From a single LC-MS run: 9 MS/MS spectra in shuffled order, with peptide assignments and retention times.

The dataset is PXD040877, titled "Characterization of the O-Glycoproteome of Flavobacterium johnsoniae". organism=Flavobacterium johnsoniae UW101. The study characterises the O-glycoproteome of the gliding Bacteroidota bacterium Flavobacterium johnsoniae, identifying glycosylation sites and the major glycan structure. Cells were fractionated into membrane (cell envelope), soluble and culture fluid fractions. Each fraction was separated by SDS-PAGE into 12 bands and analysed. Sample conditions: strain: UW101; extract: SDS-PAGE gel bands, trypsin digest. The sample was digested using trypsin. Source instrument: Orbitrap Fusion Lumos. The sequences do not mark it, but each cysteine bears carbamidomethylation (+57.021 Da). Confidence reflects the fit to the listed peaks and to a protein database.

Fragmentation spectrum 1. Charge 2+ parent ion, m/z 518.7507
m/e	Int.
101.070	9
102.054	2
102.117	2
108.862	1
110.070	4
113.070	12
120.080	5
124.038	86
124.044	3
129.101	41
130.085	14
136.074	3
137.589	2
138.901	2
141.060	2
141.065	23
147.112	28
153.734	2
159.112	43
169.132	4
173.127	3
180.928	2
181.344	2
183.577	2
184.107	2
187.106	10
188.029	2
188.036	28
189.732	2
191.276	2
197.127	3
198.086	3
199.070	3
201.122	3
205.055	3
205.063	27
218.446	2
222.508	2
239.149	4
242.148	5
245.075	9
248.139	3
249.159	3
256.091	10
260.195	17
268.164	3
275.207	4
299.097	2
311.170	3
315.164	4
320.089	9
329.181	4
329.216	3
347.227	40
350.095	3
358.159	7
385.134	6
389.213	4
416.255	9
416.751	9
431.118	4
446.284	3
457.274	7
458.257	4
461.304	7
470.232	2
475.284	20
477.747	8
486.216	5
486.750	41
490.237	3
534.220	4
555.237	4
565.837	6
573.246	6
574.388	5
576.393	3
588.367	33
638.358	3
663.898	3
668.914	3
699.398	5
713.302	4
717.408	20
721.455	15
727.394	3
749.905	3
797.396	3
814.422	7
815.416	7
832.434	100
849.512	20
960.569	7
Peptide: GM(+15.99)DELQSLK [near certain]
Marked peaks: [(147.11, "y1"), (260.20, "y2"), (347.23, "y3"), (475.28, "y4"), (588.37, "y5"), (717.41, "y6"), (832.43, "y7"), (490.24, "y8^2"), (205.06, "b2"), (320.09, "b3"), (129.10, "y1-18"), (130.09, "y1-17"), (329.22, "y3-18"), (457.27, "y4-18"), (458.26, "y4-17"), (699.40, "y6-18"), (814.42, "y7-18"), (815.42, "y7-17"), (141.07, "b2-64"), (256.09, "b3-64"), (385.13, "b4-64"), (431.12, "b4-18"), (713.30, "b7-64"), (486.75, "parent-64^2"), (311.17, "int LQS-18"), (329.18, "int LQS"), (358.16, "int DEL"), (486.22, "int DELQ"), (101.07, "Imm-Q"), (102.05, "Imm-E")]
Elution time: 27.3 minutes

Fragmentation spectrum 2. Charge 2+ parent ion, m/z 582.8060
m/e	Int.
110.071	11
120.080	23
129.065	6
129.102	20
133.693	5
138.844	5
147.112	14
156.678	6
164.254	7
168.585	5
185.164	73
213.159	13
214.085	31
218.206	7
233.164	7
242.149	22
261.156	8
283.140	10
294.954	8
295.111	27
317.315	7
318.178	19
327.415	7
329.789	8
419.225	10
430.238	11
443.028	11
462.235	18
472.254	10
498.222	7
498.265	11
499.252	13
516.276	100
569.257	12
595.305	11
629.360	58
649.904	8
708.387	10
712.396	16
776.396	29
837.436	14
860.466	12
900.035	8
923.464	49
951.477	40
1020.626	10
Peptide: AGIFM(+15.99)LPTGNK [near certain]
Marked peaks: [(147.11, "y1"), (261.16, "y2"), (318.18, "y3"), (419.23, "y4"), (516.28, "y5"), (629.36, "y6"), (776.40, "y7"), (923.46, "y8"), (462.24, "y8^2"), (129.07, "b2"), (242.15, "b3"), (129.10, "y1-18"), (498.27, "y5-18"), (499.25, "y5-17"), (712.40, "y7-64"), (430.24, "y8-64^2"), (472.25, "b5-64"), (295.11, "int FM(+15.99)"), (120.08, "Imm-F")]
Elution time: 38.3 minutes

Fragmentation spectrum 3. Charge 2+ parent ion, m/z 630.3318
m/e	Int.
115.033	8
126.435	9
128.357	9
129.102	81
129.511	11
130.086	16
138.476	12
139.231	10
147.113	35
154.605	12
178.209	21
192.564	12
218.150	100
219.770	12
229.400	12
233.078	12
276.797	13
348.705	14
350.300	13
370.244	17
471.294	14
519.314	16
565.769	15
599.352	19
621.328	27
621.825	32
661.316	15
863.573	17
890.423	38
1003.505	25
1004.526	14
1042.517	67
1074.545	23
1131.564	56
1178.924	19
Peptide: KGALTQEQADAK [near certain]
Marked peaks: [(147.11, "y1"), (218.15, "y2"), (661.32, "y6"), (890.42, "y8"), (1003.51, "y9"), (1074.55, "y10"), (1131.56, "y11"), (370.24, "b4"), (471.29, "b5"), (599.35, "b6"), (1042.52, "b10"), (129.10, "y1-18"), (130.09, "y1-17"), (621.33, "parent-18^2"), (621.83, "parent-17^2")]
Elution time: 19.2 minutes

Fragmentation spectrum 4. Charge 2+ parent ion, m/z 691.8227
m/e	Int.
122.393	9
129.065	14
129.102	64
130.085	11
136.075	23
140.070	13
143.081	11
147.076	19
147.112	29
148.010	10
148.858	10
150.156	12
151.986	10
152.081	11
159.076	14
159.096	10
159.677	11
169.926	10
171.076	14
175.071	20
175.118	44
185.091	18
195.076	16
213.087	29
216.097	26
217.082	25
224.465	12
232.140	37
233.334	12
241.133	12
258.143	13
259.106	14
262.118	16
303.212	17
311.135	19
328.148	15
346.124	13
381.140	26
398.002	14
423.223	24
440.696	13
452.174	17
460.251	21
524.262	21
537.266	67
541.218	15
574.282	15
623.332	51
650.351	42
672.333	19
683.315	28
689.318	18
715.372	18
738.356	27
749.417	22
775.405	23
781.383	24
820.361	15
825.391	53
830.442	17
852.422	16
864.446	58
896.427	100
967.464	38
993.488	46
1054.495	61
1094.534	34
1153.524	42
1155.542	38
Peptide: SSNTEDVINFEK [near certain]
Marked peaks: [(147.11, "y1"), (423.22, "y3"), (537.27, "y4"), (650.35, "y5"), (749.42, "y6"), (864.45, "y7"), (993.49, "y8"), (1094.53, "y9"), (175.07, "b2"), (129.10, "y1-18"), (130.09, "y1-17"), (258.14, "y2-18"), (147.08, "a2"), (683.32, "parent-17^2"), (346.12, "int TED")]
Elution time: 33.3 minutes

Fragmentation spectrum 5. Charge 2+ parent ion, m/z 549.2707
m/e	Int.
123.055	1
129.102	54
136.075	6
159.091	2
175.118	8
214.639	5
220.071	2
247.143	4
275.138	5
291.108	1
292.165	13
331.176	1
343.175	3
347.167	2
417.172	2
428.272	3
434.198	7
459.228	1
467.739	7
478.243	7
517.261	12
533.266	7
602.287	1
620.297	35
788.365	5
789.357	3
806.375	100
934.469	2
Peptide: YKWSVSGDR [near certain]
Marked peaks: [(175.12, "y1"), (347.17, "y3"), (434.20, "y4"), (533.27, "y5"), (620.30, "y6"), (806.38, "y7"), (934.47, "y8"), (467.74, "y8^2"), (292.17, "b2"), (478.24, "b3"), (417.17, "y4-17"), (602.29, "y6-18"), (788.37, "y7-18"), (789.36, "y7-17"), (459.23, "y8-17^2"), (275.14, "b2-17"), (136.08, "Imm-Y"), (159.09, "Imm-W")]
Elution time: 25.1 minutes

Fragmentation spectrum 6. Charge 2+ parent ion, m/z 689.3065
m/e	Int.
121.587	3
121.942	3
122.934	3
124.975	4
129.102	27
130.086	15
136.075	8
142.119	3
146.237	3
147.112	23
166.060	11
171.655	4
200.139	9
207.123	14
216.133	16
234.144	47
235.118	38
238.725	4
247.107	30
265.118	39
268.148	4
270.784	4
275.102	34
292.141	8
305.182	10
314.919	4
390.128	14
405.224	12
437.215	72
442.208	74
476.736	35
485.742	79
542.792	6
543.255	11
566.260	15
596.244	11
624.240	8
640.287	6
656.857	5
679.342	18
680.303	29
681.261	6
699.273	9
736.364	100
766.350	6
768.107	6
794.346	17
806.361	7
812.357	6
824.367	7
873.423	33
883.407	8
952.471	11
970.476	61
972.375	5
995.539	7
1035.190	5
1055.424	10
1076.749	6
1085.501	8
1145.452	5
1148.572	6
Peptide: EYDPHGICTASK [near certain]
Marked peaks: [(147.11, "y1"), (234.14, "y2"), (305.18, "y3"), (566.26, "y5"), (679.34, "y6"), (736.36, "y7"), (873.42, "y8"), (437.22, "y8^2"), (970.48, "y9"), (485.74, "y9^2"), (1085.50, "y10"), (543.26, "y10^2"), (699.27, "b6"), (812.36, "b7"), (129.10, "y1-18"), (130.09, "y1-17"), (216.13, "y2-18"), (952.47, "y9-18"), (476.74, "y9-18^2"), (275.10, "b2-18"), (390.13, "b3-18"), (624.24, "b5-18"), (681.26, "b6-18"), (794.35, "b7-18"), (1055.42, "b9-18"), (265.12, "a2"), (680.30, "parent-18^2"), (207.12, "int PH-28"), (235.12, "int PH"), (292.14, "int PHG"), (405.22, "int PHGI"), (136.08, "Imm-Y")]
Elution time: 23.2 minutes

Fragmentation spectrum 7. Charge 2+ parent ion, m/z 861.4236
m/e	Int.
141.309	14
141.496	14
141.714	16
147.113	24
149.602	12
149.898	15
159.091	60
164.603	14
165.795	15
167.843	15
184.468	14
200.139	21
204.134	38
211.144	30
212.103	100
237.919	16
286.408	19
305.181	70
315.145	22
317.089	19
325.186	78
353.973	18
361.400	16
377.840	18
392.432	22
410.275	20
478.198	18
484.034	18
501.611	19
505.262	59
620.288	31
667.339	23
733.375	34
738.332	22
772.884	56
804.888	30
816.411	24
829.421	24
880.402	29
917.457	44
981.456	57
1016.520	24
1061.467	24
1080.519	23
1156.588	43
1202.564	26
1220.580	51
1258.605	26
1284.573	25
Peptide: IPNLGM(+15.99)VTM(+15.99)LDAETGK [near certain]
Marked peaks: [(147.11, "y1"), (204.13, "y2"), (305.18, "y3"), (505.26, "y5"), (620.29, "y6"), (733.38, "y7"), (880.40, "y8"), (981.46, "y9"), (1080.52, "y10"), (1284.57, "y12"), (804.89, "y15^2"), (211.14, "b2"), (325.19, "b3"), (816.41, "y8-64"), (917.46, "y9-64"), (1016.52, "y10-64"), (1220.58, "y12-64"), (772.88, "y15-64^2"), (829.42, "parent-64^2")]
Elution time: 40.3 minutes

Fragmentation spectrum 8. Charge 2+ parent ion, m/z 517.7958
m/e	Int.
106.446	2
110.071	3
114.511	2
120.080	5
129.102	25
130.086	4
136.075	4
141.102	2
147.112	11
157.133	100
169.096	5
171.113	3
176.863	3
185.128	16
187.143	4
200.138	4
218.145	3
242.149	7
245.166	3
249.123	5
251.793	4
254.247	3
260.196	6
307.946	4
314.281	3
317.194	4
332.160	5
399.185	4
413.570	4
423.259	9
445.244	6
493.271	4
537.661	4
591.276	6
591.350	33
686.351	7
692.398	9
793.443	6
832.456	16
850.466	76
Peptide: AIGTTPAYIK [near certain]
Marked peaks: [(147.11, "y1"), (260.20, "y2"), (423.26, "y3"), (591.35, "y5"), (692.40, "y6"), (793.44, "y7"), (850.47, "y8"), (185.13, "b2"), (242.15, "b3"), (129.10, "y1-18"), (130.09, "y1-17"), (832.46, "y8-18"), (157.13, "a2"), (141.10, "int PA-28"), (169.10, "int PA"), (171.11, "int IG"), (332.16, "int PAY"), (445.24, "int PAYI"), (136.08, "Imm-Y")]
Elution time: 29.3 minutes

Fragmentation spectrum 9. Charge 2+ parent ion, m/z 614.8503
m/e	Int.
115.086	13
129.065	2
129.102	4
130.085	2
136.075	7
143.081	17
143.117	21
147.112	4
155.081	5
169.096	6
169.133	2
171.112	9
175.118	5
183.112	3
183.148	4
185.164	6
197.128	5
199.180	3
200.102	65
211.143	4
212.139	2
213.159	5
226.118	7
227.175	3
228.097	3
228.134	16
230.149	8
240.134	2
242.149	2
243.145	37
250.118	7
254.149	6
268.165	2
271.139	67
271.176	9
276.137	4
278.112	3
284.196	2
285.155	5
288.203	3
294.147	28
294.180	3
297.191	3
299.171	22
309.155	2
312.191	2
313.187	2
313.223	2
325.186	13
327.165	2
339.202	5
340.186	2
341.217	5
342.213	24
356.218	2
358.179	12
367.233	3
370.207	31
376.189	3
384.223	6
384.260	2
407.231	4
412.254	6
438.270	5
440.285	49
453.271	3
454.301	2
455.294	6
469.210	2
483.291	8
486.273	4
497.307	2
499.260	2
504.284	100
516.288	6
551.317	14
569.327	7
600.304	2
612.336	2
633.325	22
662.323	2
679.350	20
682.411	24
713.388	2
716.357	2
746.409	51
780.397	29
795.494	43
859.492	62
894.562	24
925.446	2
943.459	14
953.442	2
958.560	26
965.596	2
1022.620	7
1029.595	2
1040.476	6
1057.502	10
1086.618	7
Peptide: AAGAVILEPIM(+15.99)K [near certain]
Marked peaks: [(147.11, "y1"), (294.15, "y2"), (407.23, "y3"), (504.28, "y4"), (633.33, "y5"), (746.41, "y6"), (859.49, "y7"), (958.56, "y8"), (1029.60, "y9"), (1086.62, "y10"), (143.08, "b2"), (200.10, "b3"), (271.14, "b4"), (370.21, "b5"), (483.29, "b6"), (129.10, "y1-18"), (130.09, "y1-17"), (230.15, "y2-64"), (276.14, "y2-18"), (440.29, "y4-64"), (486.27, "y4-18"), (569.33, "y5-64"), (682.41, "y6-64"), (795.49, "y7-64"), (894.56, "y8-64"), (965.60, "y9-64"), (1022.62, "y10-64"), (115.09, "a2"), (243.15, "a4"), (342.21, "a5"), (455.29, "a6"), (129.07, "int AG"), (143.12, "int AV-28"), (171.11, "int AV"), (183.15, "int PI-28"), (185.16, "int VI-28"), (199.18, "int IL-28"), (211.14, "int PI"), (213.16, "int VI"), (227.18, "int IL"), (228.13, "int GAV"), (284.20, "int AVI"), (299.17, "int AGAV"), (340.19, "int LEP"), (341.22, "int GAVI"), (356.22, "int ILE"), (358.18, "int PIM(+15.99)"), (453.27, "int ILEP")]
Elution time: 35.8 minutes